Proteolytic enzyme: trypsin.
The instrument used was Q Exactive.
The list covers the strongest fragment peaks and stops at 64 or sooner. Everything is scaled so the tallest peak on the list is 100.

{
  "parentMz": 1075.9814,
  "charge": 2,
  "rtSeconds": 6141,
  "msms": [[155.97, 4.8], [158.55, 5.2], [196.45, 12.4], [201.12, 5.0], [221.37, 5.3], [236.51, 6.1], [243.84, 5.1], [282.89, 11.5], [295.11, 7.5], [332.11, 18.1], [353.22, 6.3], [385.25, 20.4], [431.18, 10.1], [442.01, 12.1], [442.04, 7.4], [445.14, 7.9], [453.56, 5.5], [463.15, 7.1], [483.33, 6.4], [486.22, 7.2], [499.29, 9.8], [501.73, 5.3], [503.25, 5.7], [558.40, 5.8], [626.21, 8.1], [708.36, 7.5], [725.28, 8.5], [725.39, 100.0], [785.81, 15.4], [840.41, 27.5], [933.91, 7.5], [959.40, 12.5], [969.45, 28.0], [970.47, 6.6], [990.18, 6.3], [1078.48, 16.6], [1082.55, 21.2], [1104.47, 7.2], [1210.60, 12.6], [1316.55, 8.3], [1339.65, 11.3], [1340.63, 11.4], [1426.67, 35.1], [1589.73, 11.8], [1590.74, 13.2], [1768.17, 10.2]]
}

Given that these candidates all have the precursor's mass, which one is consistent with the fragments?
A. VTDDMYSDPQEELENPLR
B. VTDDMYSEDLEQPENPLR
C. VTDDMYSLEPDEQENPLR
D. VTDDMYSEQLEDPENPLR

Choose D, VTDDMYSEQLEDPENPLR. Count of matched b and y ions: 8 for A, 10 for B, 8 for C and 13 for D.

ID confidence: 0.99
Fragment annotation: 385.25 y3, 499.29 y4, 725.39 y6, 840.41 y7, 969.45 y8, 1082.55 y9, 1210.60 y10, 1339.65 y11, 1426.67 y12, 1589.73 y13, 201.12 b2, 431.18 b4, 725.28 b6, 708.36 y6-NH3, 295.11 int(MY), 332.11 int(TDD), 463.15 int(TDDM), 486.22 int(QLED), 1590.74 y13 isotope